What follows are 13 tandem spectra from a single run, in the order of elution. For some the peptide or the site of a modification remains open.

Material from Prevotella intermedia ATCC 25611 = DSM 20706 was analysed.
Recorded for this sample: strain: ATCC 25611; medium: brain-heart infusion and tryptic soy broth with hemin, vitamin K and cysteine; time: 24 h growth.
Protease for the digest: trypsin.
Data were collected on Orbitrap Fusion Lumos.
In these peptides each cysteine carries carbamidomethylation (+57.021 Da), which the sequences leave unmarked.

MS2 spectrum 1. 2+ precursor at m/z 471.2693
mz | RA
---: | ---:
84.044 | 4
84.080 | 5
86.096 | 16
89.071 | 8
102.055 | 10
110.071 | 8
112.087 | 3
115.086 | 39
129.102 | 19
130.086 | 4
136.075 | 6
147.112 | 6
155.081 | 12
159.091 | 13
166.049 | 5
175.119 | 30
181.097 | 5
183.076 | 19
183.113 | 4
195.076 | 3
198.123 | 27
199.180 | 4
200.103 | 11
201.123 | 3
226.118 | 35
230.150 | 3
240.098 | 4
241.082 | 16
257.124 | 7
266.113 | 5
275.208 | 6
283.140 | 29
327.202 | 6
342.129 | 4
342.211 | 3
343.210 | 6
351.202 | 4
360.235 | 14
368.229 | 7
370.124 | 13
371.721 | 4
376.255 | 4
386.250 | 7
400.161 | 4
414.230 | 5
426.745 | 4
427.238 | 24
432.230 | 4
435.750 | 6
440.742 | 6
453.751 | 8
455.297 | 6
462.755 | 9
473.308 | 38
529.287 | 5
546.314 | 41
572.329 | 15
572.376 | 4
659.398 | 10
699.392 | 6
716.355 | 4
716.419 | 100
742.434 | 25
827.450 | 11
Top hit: unassigned

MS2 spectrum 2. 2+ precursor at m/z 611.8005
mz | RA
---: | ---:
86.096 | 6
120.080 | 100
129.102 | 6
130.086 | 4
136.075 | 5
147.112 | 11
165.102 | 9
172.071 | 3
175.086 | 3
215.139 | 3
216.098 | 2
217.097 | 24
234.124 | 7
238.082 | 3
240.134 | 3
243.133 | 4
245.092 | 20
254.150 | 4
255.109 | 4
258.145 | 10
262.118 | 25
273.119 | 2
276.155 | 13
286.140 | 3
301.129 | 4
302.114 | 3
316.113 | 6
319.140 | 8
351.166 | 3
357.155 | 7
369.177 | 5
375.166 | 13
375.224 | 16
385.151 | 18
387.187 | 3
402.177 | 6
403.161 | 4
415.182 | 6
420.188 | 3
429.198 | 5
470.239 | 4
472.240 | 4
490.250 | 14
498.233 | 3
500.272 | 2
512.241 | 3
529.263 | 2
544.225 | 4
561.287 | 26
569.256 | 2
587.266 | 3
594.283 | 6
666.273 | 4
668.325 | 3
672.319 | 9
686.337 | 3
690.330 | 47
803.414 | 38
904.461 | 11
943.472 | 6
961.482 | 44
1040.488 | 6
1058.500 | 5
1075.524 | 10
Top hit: FNGTIEADVEK
Match confidence: firm
Alternatives: none in contention
Mass error: -1.1 ppm
Share of listed intensity explained: 77%
Cleavages seen: 10 of 10
Matched peaks: 86.096 L/I immonium, 120.080 F immonium, 129.102 y1-H2O, 130.086 y1-NH3, 147.112 y1, 172.071 NG internal, 215.139 TI internal, 234.124 a2, 243.133 IE internal, 245.092 b2-NH3, 255.109 NGT-H2O internal, 258.145 y2-H2O, 262.118 b2, 273.119 NGT internal, 276.155 y2, 286.140 ADV internal, 301.129 b3-H2O, 302.114 b3-NH3, 316.113 EAD internal, 319.140 b3, 375.224 y3, 402.177 b4-H2O, 403.161 b4-NH3, 415.182 EADV internal, 420.188 b4, 429.198 IEAD internal, 472.240 y4-H2O, 490.250 y4, 529.263 y10-H2O^2, 561.287 y5, 672.319 y6-H2O, 690.330 y6, 803.414 y7, 904.461 y8, 943.472 y9-H2O, 961.482 y9, 1075.524 y10

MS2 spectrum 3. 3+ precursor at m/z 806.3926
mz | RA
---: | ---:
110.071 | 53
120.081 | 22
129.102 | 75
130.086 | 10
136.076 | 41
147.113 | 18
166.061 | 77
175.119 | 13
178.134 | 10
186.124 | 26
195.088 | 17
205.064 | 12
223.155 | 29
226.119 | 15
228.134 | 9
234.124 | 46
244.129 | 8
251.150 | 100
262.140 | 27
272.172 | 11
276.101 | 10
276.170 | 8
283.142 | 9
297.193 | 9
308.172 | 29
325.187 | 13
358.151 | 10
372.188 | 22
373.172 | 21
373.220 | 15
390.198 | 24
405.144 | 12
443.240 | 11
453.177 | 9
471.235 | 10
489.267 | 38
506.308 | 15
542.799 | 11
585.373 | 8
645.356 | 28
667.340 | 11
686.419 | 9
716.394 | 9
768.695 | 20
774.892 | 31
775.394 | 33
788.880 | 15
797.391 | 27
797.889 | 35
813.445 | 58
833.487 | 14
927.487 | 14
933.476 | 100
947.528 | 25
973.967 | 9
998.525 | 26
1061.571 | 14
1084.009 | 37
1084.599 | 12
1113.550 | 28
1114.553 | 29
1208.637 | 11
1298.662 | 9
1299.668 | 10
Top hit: IHGYYSYSFGKN[Deamidated]ANPAGVVQDK at M+1
Match confidence: good
Alternatives: none in contention
Share of listed intensity explained: 56%
Cleavages seen: 14 of 21
Matched peaks: 110.071 H immonium, 120.081 F immonium, 129.102 y1-H2O, 130.086 y1-NH3, 136.076 Y immonium, 147.113 y1, 186.124 GK internal, 195.088 HG internal, 223.155 a2, 226.119 PAG internal, 228.134 VQ internal, 244.129 y2-H2O, 251.150 b2, 262.140 y2, 283.142 ANP internal, 308.172 b3, 325.187 PAGV internal, 358.151 HGY internal, 372.188 y3-H2O, 373.172 y3-NH3, 390.198 y3, 443.240 a4, 471.235 b4, 489.267 y4, 645.356 y6, 716.394 y7, 813.445 y8, 927.487 y9, 998.525 y10, 1113.550 y11, 1114.553 y11+i, 1298.662 y13, 1299.668 y13+i

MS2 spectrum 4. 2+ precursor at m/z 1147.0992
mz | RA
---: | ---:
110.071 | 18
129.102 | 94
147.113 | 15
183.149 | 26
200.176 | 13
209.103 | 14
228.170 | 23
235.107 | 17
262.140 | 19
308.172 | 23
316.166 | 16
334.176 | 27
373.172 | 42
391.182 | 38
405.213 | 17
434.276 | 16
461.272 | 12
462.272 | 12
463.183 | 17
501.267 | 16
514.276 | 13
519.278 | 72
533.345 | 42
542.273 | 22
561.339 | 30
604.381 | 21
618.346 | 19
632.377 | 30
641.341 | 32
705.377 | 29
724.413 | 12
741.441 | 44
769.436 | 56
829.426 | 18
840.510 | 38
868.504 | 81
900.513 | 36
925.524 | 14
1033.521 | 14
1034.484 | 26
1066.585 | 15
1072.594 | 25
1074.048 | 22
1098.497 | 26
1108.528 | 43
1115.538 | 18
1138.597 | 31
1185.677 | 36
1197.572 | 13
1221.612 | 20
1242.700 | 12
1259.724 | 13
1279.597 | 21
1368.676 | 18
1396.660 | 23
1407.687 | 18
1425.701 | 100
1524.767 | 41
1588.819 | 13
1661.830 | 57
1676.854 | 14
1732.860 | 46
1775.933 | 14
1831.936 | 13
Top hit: KVSFVAHVGFLGW[Dioxidation]QSVKEDK
Match confidence: good
Alternatives: none in contention
Mass error: -2.8 ppm
Share of listed intensity explained: 82%
Cleavages seen: 16 of 19
Matched peaks: 110.071 H immonium, 129.102 y1-H2O, 147.113 y1, 200.176 a2, 209.103 AH internal, 228.170 b2, 235.107 SF internal, 262.140 y2, 308.172 VAH internal, 316.166 VSF-H2O internal, 334.176 VSF internal, 373.172 y3-H2O, 391.182 y3, 405.213 SFVA internal, 434.276 a4, 462.272 b4, 501.267 y4-H2O, 519.278 y4, 533.345 a5, 561.339 b5, 604.381 a6, 618.346 y5, 632.377 b6, 705.377 y6, 741.441 a7, 769.436 b7, 829.426 b15-H2O^2, 840.510 a8, 868.504 b8, 925.524 b9, 1033.521 y18^2, 1034.484 y8-NH3, 1072.594 b10, 1074.048 b19^2, 1108.528 y9, 1138.597 p-NH3^2, 1185.677 b11, 1221.612 y10, 1242.700 b12, 1368.676 y11, 1407.687 y12-H2O, 1425.701 y12, 1524.767 y13, 1588.819 b14, 1661.830 y14, 1732.860 y15, 1831.936 y16

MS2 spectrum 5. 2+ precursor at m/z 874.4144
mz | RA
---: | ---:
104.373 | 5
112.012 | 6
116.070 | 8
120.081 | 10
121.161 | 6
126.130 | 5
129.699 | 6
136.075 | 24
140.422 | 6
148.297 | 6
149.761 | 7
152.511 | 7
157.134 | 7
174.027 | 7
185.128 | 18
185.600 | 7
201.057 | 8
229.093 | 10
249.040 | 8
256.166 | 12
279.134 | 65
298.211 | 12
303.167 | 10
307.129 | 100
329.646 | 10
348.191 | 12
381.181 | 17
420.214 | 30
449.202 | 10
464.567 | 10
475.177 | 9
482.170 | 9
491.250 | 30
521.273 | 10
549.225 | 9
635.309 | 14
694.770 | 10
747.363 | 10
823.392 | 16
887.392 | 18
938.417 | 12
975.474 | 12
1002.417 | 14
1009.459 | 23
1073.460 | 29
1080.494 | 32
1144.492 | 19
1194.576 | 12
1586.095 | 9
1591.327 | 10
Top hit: YE[Methyl]IALAADSTNGFSM[Oxidation]K
Match confidence: good
Alternatives: none in contention
Mass error: +0.5 ppm
Share of listed intensity explained: 66%
Cleavages seen: 8 of 15
Matched peaks: 120.081 F immonium, 136.075 Y immonium, 157.134 IA-CO internal, 185.128 IA internal, 256.166 ALA internal, 279.134 a2, 298.211 IAL internal, 307.129 b2, 381.181 y3, 420.214 b3, 491.250 b4, 521.273 y5-CH4SO, 823.392 y8-CH4SO, 887.392 y8, 938.417 y9-CH4SO, 1002.417 y9, 1009.459 y10-CH4SO, 1073.460 y10, 1080.494 y11-CH4SO, 1144.492 y11

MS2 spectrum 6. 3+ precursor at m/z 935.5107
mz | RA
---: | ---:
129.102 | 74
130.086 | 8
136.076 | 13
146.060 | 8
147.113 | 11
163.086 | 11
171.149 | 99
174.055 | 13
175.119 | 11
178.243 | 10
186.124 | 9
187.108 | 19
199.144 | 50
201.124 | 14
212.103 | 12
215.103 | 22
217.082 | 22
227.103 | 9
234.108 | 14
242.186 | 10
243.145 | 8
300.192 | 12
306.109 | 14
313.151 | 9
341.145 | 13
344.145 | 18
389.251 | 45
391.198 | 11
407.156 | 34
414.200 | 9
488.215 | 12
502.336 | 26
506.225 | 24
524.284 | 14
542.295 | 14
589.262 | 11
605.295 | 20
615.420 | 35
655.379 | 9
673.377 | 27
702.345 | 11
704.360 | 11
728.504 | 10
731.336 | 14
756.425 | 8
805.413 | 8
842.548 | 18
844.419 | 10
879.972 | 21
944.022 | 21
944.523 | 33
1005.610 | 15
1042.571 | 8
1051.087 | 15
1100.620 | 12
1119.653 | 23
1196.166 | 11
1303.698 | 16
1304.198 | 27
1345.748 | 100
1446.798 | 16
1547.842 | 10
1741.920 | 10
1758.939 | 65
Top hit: VVTDW[Trp->Kynurenin]VTIKPNTTPENYNILIGGKK
Match confidence: good
Alternatives: none in contention
Mass error: -0.6 ppm
Share of listed intensity explained: 83%
Cleavages seen: 18 of 24
Matched peaks: 129.102 y1-H2O, 130.086 y1-NH3, 136.076 Y immonium, 147.113 y1, 171.149 a2, 186.124 GK internal, 199.144 b2, 201.124 VT internal, 212.103 PN internal, 217.082 TD internal, 227.103 PE internal, 242.186 IK internal, 243.145 GGK internal, 300.192 b3, 306.109 DW[Trp->Kynurenin] internal, 313.151 PNT internal, 341.145 PEN internal, 389.251 y4, 391.198 W[Trp->Kynurenin]VT internal, 407.156 TDW[Trp->Kynurenin] internal, 414.200 PNTT internal, 502.336 y5, 506.225 VTDW[Trp->Kynurenin] internal, 605.295 b5, 615.420 y6, 673.377 y12^2, 704.360 b6, 728.504 y7, 731.336 PENYNI internal, 805.413 b7, 842.548 y8, 879.972 y16^2, 944.022 y17^2, 944.523 y17^2+i, 1005.610 y9, 1042.571 y19-NH3^2, 1051.087 y19^2, 1100.620 y20^2, 1119.653 y10, 1303.698 y23^2, 1304.198 y23^2+i, 1345.748 y12, 1446.798 y13, 1547.842 y14, 1741.920 y16-NH3, 1758.939 y16

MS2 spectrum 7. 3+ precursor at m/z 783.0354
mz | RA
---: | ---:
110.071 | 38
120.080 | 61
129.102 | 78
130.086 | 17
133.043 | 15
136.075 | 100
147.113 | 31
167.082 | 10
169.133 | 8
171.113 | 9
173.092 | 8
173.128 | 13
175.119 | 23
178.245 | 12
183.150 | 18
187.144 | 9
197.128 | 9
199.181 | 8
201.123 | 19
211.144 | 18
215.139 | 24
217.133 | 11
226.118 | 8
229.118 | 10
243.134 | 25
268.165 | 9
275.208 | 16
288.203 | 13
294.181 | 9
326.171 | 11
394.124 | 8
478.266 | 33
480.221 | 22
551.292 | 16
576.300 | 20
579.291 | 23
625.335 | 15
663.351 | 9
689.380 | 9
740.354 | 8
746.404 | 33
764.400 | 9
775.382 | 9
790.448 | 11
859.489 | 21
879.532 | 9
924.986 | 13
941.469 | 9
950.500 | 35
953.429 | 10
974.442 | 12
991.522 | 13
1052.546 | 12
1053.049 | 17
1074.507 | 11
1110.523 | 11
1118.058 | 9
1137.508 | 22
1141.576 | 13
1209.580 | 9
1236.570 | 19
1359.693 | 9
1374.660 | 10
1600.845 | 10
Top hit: IEM[Oxidation]LHGGYGYVCPIDFPAYK at M+1
Match confidence: fair
Alternatives: IEMLH[Oxidation]GGYGYVCPIDFPAYK at M+1 (speculative)
Matched peaks for the leading candidate: 110.071 H immonium, 120.080 F immonium, 129.102 y1-H2O, 130.086 y1-NH3, 133.043 C(cam) immonium, 136.075 Y immonium, 147.113 y1, 183.150 PI-CO internal, 201.123 ID-CO internal, 211.144 PI internal, 215.139 a2, 229.118 ID internal, 243.134 b2, 326.171 b3-CH4SO, 478.266 y4, 625.335 y5, 740.354 y6, 950.500 y8, 974.442 b9, 1110.523 y9, 1137.508 b10, 1209.580 y10, 1236.570 b11

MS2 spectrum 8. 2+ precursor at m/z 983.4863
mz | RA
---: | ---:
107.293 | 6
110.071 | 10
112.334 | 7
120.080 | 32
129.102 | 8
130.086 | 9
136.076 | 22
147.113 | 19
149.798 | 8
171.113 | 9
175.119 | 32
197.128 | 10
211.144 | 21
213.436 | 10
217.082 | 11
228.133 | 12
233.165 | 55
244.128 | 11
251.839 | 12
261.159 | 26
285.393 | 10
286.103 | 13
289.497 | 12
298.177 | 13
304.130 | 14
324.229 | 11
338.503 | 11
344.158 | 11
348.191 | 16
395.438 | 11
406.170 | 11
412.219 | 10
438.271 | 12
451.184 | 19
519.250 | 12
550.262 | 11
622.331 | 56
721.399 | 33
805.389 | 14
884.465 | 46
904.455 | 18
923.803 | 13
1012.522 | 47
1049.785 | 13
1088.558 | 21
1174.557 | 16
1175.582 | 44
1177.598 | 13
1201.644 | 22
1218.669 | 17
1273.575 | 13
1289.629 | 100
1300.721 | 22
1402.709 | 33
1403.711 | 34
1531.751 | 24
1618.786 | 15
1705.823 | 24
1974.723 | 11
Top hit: IFSSEINYQYVGSW[Trp->Kynurenin]LR
Match confidence: good
Alternatives: none in contention
Mass error: -2.6 ppm
Share of listed intensity explained: 60%
Cleavages seen: 11 of 15
Matched peaks: 120.080 F immonium, 136.076 Y immonium, 175.119 y1, 217.082 SE internal, 228.133 IN internal, 233.165 a2, 244.128 VGS internal, 261.159 b2, 348.191 b3, 406.170 NYQ internal, 451.184 FSSE internal, 622.331 y5, 721.399 y6, 884.465 y7, 1012.522 y8, 1175.582 y9, 1289.629 y10, 1402.709 y11, 1403.711 y11+i, 1531.751 y12, 1618.786 y13, 1705.823 y14

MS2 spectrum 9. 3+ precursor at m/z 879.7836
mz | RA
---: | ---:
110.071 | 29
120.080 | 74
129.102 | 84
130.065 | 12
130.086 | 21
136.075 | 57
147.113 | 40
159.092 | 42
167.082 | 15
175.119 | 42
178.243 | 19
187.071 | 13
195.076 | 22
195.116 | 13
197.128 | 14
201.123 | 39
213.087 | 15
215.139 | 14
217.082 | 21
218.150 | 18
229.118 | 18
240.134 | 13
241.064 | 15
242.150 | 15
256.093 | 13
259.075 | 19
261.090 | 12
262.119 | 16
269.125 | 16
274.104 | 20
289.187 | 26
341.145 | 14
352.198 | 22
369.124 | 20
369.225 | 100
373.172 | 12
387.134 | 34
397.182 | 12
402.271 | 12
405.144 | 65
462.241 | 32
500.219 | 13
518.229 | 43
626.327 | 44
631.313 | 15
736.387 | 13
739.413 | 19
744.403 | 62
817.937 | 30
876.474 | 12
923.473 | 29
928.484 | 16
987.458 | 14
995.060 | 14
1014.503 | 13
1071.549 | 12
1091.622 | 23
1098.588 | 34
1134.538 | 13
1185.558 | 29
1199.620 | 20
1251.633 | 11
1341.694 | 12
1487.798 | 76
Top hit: [Acetyl]-M[Oxidation]SQLLDSAVFPGNQGGPLEHVIAAK
Match confidence: tentative
Alternatives: none in contention
Matched peaks: 110.071 H immonium, 120.080 F immonium, 129.102 y1-H2O, 130.086 y1-NH3, 147.113 y1, 201.123 y2-NH3, 213.087 b2-CH4SO, 218.150 y2, 256.093 DSA-H2O internal, 259.075 b2-H2O, 269.125 PGN internal, 274.104 DSA internal, 289.187 y3, 341.145 b3-CH4SO, 373.172 DSAV internal, 387.134 b3-H2O, 397.182 PGNQ internal, 402.271 y4, 405.144 b3, 500.219 b4-H2O, 518.229 b4, 631.313 b5, 744.403 y15^2, 817.937 y16^2, 1091.622 y11, 1487.798 y15

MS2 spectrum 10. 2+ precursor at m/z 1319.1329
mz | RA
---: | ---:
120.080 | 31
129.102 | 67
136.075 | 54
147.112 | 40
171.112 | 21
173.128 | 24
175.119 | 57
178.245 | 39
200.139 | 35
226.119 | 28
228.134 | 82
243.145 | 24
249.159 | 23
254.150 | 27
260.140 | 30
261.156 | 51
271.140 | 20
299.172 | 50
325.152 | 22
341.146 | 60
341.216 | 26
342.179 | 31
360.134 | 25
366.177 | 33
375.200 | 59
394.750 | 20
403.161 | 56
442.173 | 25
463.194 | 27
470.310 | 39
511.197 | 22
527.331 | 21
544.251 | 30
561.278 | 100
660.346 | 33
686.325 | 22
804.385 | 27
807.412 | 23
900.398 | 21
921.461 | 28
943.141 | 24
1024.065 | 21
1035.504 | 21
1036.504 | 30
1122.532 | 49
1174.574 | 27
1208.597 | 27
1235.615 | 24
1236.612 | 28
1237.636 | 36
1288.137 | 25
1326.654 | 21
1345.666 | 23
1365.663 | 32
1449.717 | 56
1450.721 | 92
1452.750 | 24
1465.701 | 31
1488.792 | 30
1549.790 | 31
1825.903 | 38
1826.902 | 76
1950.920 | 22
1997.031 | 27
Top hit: GMNGVN[Deamidated]LSLGTEVEISNNFVWNNK
Match confidence: tentative
Alternatives: GMN[Deamidated]GVNLSLGTEVEISNNFVWNNK (speculative); GMNGVNLSLGTEVEISNNFVWNNK at M+1 (speculative)
Matched peaks for the leading candidate: 120.080 F immonium, 129.102 y1-H2O, 147.112 y1, 243.145 y2-H2O, 261.156 y2, 271.140 NGV internal, 360.134 b4, 375.200 y3, 442.173 b5-NH3, 463.194 SNNF internal, 544.251 y4-NH3, 561.278 y4, 660.346 y5, 807.412 y6, 921.461 y7, 1035.504 y8, 1122.532 y9, 1235.615 y10, 1236.612 y10+i

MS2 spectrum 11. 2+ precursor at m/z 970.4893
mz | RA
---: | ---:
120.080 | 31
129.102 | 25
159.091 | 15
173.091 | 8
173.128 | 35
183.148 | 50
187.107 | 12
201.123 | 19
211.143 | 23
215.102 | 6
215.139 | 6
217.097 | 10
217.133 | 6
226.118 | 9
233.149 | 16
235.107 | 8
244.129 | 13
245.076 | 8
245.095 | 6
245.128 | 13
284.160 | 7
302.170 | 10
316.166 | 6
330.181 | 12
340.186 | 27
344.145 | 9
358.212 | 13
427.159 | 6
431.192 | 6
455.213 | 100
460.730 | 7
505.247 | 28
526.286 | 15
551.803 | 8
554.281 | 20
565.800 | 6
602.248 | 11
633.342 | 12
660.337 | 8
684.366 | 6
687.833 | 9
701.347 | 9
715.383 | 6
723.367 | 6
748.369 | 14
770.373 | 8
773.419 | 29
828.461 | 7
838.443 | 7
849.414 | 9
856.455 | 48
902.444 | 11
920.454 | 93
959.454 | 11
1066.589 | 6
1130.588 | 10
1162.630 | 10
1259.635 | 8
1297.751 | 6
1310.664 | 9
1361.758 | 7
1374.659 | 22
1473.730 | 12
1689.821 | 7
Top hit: ATDKPFLM[Oxidation]PIEDVFSIT
Match confidence: firm
Alternatives: none in contention
Mass error: -0.4 ppm
Share of listed intensity explained: 57%
Cleavages seen: 9 of 16
Matched peaks: 120.080 F immonium, 173.091 b2, 215.139 y2-H2O, 233.149 y2, 302.170 y3-H2O, 340.186 PIE internal, 344.145 EDV internal, 358.212 PFL internal, 455.213 PIED internal, 460.730 b8^2, 505.247 PFLM[Oxidation] internal, 554.281 PIEDV internal, 565.800 b10^2, 660.337 b6, 687.833 b12^2, 701.347 PIEDVF internal, 715.383 PFLM[Oxidation]PI internal, 773.419 b7, 856.455 b8-CH4SO, 902.444 b8-H2O, 920.454 b8, 1066.589 b10-CH4SO, 1130.588 b10, 1259.635 b11, 1310.664 b12-CH4SO, 1374.659 b12, 1473.730 b13, 1689.821 b15-H2O

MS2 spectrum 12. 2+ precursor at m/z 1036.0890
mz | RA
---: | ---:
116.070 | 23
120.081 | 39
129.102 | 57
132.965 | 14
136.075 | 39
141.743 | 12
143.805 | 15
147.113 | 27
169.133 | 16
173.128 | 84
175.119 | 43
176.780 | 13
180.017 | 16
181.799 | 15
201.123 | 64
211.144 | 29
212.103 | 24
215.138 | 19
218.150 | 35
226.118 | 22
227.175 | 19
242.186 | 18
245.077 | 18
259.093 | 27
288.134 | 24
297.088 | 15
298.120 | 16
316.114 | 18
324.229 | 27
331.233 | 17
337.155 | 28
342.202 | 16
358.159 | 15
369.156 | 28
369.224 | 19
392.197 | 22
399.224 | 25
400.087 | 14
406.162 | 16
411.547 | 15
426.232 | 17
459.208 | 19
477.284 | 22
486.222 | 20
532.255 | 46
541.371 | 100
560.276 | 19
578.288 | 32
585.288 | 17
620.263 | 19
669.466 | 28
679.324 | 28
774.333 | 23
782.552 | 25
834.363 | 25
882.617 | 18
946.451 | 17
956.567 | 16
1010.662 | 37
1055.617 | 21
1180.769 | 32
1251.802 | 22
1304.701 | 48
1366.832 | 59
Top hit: IVEDFVDAGIEVLKPIIAK at M+2
Match confidence: good
Alternatives: none in contention
Share of listed intensity explained: 37%
Cleavages seen: 12 of 18
Matched peaks: 120.081 F immonium, 129.102 y1-H2O, 147.113 y1, 201.123 y2-NH3, 218.150 y2, 324.229 PII internal, 331.233 y3, 342.202 b3, 399.224 GIEV internal, 541.371 y5, 669.466 y6, 782.552 y7, 946.451 b9, 1010.662 y9, 1180.769 y11, 1251.802 y12, 1366.832 y13

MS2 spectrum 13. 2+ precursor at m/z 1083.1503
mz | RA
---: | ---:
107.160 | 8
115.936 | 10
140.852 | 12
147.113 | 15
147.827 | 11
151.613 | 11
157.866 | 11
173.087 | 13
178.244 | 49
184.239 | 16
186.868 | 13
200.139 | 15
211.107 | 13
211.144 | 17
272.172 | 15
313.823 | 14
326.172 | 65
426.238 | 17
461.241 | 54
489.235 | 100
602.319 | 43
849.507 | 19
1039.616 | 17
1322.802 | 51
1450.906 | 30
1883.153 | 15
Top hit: [Delta:H(2)C(2)]-IADYLIKPVNPSQILLTLK
Match confidence: tentative
Alternatives: none in contention
Matched peaks: 147.113 y1, 211.144 b2, 326.172 b3, 426.238 PSQI internal, 461.241 a4, 489.235 b4, 602.319 b5, 1039.616 b9, 1322.802 y12, 1450.906 y13